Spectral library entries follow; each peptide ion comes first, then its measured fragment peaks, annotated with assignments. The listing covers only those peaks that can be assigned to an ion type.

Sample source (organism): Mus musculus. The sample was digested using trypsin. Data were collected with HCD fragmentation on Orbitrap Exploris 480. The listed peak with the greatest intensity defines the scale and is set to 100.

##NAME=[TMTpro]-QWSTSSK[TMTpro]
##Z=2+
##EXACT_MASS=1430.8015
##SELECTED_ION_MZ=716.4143
Product m/z  rel_int (%)  label
305.216  36  cleaved tag
405.281  27  a1
433.276  100  b1
451.323  33  y1
538.356  29  y2
591.362  22  a2
602.333  4  b2-NH3
619.357  33  b2
625.389  51  y3
678.396  8  a3
706.390  33  b3
707.905  6  p-NH3++
726.437  30  y4
779.443  6  a4
789.428  6  b4-H2O
807.439  24  b4
813.469  61  y5
866.474  5  a5
876.466  6  b5-H2O
894.472  19  b5
953.506  6  a6
981.505  12  b6
999.553  60  y6
Posterior probability: 0.99

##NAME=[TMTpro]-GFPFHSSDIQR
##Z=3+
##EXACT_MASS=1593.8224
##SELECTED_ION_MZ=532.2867
Product m/z  rel_int (%)  label
120.082  17  imm. F
158.093  3  y1-NH3
175.120  27  y1
217.135  5  internal FP-CO
225.100  5  internal HS
242.152  2  internal IQ
245.131  2  internal FP
272.089  2  internal SSD-H2O
285.137  2  internal FH
286.153  9  y2-NH3
290.101  6  internal SSD
303.180  3  y2
305.216  10  cleaved tag
362.238  23  b1
372.168  2  internal FHS
403.185  4  internal SSDI
412.707  13  y7-H2O++
416.264  32  y3
421.712  11  y7++
427.160  5  internal HSSD
445.750  2  b5++
481.312  22  a2
489.265  3  b6++
509.308  100  b2
543.773  2  y9++
544.275  2  y9++ isotope
581.289  4  b8-H2O++
590.295  5  b8++
606.361  4  b3
617.310  2  y10++
618.324  20  y5
687.348  4  y6-H2O
705.357  70  y6
725.436  26  a4
753.431  30  b4
824.407  6  y7-H2O
825.389  2  y7-NH3
842.417  35  y7
989.487  10  y8
1068.529  2  y9-H2O
1069.525  2  y9-H2O isotope
1086.539  13  y9
Posterior probability: 0.99